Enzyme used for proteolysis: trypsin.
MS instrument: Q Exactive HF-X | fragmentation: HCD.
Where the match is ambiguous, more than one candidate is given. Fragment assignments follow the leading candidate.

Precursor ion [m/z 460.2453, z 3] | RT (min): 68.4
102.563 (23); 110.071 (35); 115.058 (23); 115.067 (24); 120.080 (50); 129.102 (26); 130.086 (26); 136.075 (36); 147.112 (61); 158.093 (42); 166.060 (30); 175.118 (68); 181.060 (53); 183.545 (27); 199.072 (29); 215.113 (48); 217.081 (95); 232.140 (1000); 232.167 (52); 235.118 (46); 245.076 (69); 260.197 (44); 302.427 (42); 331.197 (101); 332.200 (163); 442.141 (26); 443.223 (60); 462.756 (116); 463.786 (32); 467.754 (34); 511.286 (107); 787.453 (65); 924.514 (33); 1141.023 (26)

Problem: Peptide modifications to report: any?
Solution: Yes. To be listed: deamidation on N6.

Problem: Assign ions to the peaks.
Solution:
147.112 y1
260.197 y2
787.453 y7
924.514 y8
462.756 y8 2+
511.286 y9 2+
245.076 b2
129.102 y1-H2O
130.086 y1-NH3
217.081 a2
110.071 immonium H

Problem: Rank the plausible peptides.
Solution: {"DEIPHN(+0.98)DIALLK": 0.95}